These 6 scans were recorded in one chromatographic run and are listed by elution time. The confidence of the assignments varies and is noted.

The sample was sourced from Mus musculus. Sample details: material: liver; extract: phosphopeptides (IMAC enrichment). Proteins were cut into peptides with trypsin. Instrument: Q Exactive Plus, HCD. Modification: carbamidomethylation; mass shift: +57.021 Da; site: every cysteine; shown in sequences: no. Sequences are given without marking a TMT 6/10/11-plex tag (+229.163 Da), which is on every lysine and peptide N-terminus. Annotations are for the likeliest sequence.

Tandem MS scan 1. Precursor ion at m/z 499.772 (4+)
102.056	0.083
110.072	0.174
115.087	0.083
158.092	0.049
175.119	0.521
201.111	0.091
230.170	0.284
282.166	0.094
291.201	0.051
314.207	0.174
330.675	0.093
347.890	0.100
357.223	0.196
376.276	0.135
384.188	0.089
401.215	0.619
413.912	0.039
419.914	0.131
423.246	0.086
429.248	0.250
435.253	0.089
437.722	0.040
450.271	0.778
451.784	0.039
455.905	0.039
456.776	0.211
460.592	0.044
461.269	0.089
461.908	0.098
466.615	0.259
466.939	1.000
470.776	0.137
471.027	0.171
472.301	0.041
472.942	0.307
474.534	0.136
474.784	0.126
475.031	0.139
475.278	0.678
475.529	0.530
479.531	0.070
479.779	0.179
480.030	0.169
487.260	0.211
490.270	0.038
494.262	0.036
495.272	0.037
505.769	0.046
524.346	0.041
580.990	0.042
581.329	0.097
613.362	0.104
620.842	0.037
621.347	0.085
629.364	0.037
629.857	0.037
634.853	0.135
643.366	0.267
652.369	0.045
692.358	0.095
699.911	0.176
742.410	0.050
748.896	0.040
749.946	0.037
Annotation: 175.119 y1, 401.215 y3, 201.111 y3(2+), 613.362 y5, 742.410 y6, 291.201 b3(3+), 692.358 b7(2+), 461.908 b7(3+), 748.896 b8(2+), 158.092 y1-NH3, 384.188 y3-NH3, 643.366 b7-H3PO4(2+), 699.911 b8-H3PO4(2+), 475.278 prec-H3PO4(4+), 495.272 prec-H2O(4+), 102.056 imm(E), 230.170 cleaved tag, 475.529 prec-H3PO4(4+) iso1
Peptide: RKQSES(ph)EIVPER
Probability: 60%
Other possibilities: RKQS(ph)ESEIVPER 35%
Too few site-determining ions to place the modification firmly.
Neutral mass: 1995.059 Da

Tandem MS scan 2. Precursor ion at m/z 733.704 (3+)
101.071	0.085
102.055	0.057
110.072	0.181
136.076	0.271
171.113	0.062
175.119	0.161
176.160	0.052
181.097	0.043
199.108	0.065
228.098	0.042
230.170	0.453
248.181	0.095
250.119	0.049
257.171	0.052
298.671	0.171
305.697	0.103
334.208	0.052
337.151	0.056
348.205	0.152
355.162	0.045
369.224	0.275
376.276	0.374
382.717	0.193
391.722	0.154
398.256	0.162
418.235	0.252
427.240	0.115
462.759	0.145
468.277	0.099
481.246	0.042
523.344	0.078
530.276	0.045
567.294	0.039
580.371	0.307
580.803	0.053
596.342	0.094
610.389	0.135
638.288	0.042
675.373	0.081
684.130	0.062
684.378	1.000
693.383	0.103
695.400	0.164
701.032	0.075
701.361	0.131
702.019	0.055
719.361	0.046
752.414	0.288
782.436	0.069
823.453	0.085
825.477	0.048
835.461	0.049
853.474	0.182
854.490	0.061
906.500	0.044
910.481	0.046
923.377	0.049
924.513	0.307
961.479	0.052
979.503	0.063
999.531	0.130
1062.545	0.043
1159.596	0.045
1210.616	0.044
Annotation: 376.276 y1, 523.344 y2, 580.371 y3, 752.414 y5, 823.453 y6, 910.481 y7, 468.277 b2, 298.671 b3(2+), 695.400 b4, 348.205 b4(2+), 782.436 b5, 391.722 b5(2+), 853.474 b6, 427.240 b6(2+), 924.513 b7, 462.759 b7(2+), 979.503 y8-H3PO4, 382.717 b5-H2O(2+), 835.461 b6-H2O, 418.235 b6-H2O(2+), 906.500 b7-H2O, 825.477 a6, 171.113 internal-PT-CO, 181.097 internal-PT-H2O, 199.108 internal-PT, 101.071 imm(Q), 110.072 imm(H), 230.170 cleaved tag
Peptide: THQVSAAPTS(ph)SAGDGFK
Probability: 80%
Other possibilities: THQVSAAPT(ph)SSAGDGFK 10%; THQVSAAPTSS(ph)AGDGFK 10%
Too few site-determining ions to place the modification firmly.
Neutral mass: 2198.090 Da

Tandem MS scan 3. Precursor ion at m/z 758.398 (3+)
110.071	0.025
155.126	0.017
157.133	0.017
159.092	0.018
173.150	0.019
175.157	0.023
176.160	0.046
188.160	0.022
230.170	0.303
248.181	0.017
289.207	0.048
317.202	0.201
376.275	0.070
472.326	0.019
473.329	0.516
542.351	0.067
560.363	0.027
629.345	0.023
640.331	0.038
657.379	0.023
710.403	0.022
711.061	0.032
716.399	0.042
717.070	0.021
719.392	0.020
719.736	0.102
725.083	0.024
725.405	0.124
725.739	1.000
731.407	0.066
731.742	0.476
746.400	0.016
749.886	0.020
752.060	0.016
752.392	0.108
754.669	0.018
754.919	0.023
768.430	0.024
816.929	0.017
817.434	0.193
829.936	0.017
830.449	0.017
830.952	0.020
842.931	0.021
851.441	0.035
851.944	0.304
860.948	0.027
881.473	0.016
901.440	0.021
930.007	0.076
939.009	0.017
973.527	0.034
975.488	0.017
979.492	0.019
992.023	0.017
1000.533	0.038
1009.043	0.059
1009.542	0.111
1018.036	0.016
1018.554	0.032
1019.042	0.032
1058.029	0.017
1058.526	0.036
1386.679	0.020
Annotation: 376.275 y1, 473.329 y2, 640.331 y3, 317.202 b1, 629.345 b4, 975.488 b8, 542.351 y3-H3PO4, 657.379 y4-H3PO4, 830.952 y11-H3PO4(2+), 881.473 y12-H3PO4(2+), 930.007 y13-H3PO4(2+), 851.944 b12-H3PO4(2+), 289.207 a1, 725.739 prec-H3PO4(3+), 752.392 prec-H2O(3+), 159.092 imm(W), 230.170 cleaved tag
Peptide: SPTNSTGTWKDS(ph)PK
Probability: 99%
Mods: phosphorylation on S12; Molecular formula: C88[13C]12H161N21[15N]3O33P; Monoisotopic mass: 2272.1709 Da; Bonds covered: 6 of 13; Neutral mass: 2272.172 Da; Residues the ladder does not order: P2-N4, S5-T8, W9-D11

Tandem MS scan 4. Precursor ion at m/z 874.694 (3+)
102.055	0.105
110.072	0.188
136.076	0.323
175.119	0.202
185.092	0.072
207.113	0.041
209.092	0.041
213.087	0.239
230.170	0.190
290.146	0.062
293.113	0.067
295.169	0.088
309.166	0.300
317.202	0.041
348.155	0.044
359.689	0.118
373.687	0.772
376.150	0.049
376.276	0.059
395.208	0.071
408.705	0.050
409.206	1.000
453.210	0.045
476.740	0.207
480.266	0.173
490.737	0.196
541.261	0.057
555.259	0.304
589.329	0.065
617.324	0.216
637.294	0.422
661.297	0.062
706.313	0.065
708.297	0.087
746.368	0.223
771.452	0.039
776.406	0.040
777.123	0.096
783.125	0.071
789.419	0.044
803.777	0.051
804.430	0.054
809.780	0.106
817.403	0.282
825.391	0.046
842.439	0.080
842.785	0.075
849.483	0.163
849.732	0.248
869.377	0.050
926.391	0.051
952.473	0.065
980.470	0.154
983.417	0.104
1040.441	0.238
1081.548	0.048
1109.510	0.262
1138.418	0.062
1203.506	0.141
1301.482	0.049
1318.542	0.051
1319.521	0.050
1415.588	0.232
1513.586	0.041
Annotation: 175.119 y1, 290.146 y2, 453.210 y3, 637.294 y5, 1138.418 y10, 1301.482 y11, 317.202 b1, 480.266 b2, 617.324 b3, 309.166 b3(2+), 746.368 b4, 373.687 b4(2+), 817.403 b5, 409.206 b5(2+), 980.470 b6, 490.737 b6(2+), 1109.510 b7, 555.259 b7(2+), 661.297 b9(2+), 706.313 y6-H3PO4, 869.377 y7-H3PO4, 983.417 y9-H3PO4, 1040.441 y10-H3PO4, 1203.506 y11-H3PO4, 1318.542 y12-H3PO4, 1415.588 y13-H3PO4, 708.297 y13-H3PO4(2+), 589.329 a3, 952.473 a6, 185.092 internal-PS, 213.087 internal-PD, 293.113 internal-YE, 348.155 internal-PSY, 376.150 internal-PDY, 102.055 imm(E), 110.072 imm(H), 136.076 imm(Y), 230.170 cleaved tag
Peptide: SYHEAYEPDYGGGYS(ph)PSYDR
Probability: 99%
Mods: phosphorylation on S15; Molecular formula: C111[13C]4H154N26[15N]O42P; Monoisotopic mass: 2621.0587 Da; Bonds covered: 13 of 19; Neutral mass: 2621.060 Da; Residues the ladder does not order: P8-D9, G11-S15, P16-S17

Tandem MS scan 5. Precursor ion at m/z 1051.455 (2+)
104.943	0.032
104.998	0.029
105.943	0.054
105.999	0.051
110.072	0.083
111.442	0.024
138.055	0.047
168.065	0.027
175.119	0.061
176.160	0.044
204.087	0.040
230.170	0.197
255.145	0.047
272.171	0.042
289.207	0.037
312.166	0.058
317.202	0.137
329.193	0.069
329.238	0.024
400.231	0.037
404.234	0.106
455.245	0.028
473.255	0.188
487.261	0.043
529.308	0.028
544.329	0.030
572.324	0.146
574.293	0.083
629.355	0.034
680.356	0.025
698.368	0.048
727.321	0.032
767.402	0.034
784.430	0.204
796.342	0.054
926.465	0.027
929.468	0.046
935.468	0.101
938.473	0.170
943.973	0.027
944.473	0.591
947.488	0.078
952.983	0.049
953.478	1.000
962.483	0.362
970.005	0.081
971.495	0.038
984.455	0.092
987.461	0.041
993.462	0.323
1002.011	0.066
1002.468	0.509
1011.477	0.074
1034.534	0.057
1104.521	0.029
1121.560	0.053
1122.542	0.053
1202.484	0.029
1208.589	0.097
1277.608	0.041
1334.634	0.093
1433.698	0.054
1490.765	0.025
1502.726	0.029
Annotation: 175.119 y1, 272.171 y2, 329.193 y3, 400.231 y4, 487.261 y5, 574.293 y6, 784.430 y8, 947.488 y9, 1034.534 y10, 1121.560 y11, 1208.589 y12, 317.202 b1, 404.234 b2, 727.321 b5, 255.145 y2-NH3, 312.166 y3-NH3, 767.402 y8-NH3, 1104.521 y11-NH3, 1277.608 y13-H3PO4, 1334.634 y14-H3PO4, 1433.698 y15-H3PO4, 473.255 b3-H3PO4, 572.324 b4-H3PO4, 796.342 b6-H3PO4, 289.207 a1, 1002.468 prec-H3PO4(2+), 230.170 cleaved tag
Peptide: SSS(ph)VGS(ph)SSSYPISSAGPR
Probability: 95%
Mods: phosphorylation on S3 and phosphorylation on S6; Molecular formula: C78[13C]4H135N22[15N]O37P2; Monoisotopic mass: 2100.8969 Da; Bonds covered: 14 of 17; Neutral mass: 2100.895 Da; Residues the ladder does not order: S3-G5, P11-I12

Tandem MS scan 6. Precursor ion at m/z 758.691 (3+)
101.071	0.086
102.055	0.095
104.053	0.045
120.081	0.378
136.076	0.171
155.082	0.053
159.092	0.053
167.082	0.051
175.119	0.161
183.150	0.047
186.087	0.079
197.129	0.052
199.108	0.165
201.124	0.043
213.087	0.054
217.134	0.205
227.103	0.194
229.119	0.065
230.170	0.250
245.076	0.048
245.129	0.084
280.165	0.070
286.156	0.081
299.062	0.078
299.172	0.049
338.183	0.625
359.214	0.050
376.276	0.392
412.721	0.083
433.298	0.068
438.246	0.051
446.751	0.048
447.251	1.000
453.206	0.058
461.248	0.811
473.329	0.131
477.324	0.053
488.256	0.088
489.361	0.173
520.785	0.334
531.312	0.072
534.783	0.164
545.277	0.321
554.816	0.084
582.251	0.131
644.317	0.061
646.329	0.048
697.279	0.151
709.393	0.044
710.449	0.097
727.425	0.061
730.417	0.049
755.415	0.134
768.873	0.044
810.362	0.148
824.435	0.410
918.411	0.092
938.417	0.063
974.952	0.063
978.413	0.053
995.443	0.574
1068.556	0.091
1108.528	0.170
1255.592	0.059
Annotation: 175.119 y1, 338.183 y2, 453.206 y3, 582.251 y4, 697.279 y5, 810.362 y6, 938.417 y7, 995.443 y8, 1108.528 y9, 1255.592 y10, 359.214 b1, 488.256 b2, 545.277 b3, 755.415 b5, 978.413 y8-NH3, 824.435 b6-H3PO4, 1068.556 b8-H3PO4, 299.172 internal-LGQ, 101.071 imm(Q), 102.055 imm(E), 120.081 imm(F), 136.076 imm(Y), 230.170 cleaved tag
Peptide: EEGPLS(ph)PFLGQLDEDYR
Probability: 99%
Mods: phosphorylation on S6; Molecular formula: C95[13C]4H150N22[15N]O36P; Monoisotopic mass: 2273.0456 Da; Bonds covered: 14 of 16; Neutral mass: 2273.051 Da; Residues the ladder does not order: P4-L5, S6-P7